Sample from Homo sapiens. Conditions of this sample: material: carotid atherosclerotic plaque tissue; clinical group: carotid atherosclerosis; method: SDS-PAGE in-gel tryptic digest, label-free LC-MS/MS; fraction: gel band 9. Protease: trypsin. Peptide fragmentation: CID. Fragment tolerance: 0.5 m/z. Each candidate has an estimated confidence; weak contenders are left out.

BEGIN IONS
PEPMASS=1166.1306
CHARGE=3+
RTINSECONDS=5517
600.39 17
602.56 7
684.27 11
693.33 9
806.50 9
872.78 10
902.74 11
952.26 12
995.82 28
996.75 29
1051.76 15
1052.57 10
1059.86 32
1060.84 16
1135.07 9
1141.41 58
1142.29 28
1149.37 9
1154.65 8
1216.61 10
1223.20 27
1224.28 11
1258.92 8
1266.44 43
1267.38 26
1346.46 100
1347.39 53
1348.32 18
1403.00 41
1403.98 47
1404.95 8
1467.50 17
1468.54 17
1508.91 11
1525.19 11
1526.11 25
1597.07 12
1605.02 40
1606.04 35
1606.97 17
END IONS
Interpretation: C(+57.02)QC(+57.02)DELC(+57.02)SYYQSC(+57.02)C(+57.02)TDYTAEC(+71.04)KPQVTR, likely
Measured neutral mass: 3495.370 Da
Fragment ions: 600.39 y5, 602.56 y10++, 693.33 b5, 806.50 b6, 902.74 y7, 952.26 y15++, 995.82 y16++, 1059.86 y17++, 1141.41 y18++, 1216.61 b9, 1266.44 y20++, 1346.46 y21++, 1403.00 y22++, 1467.50 y23++, 1605.02 y25++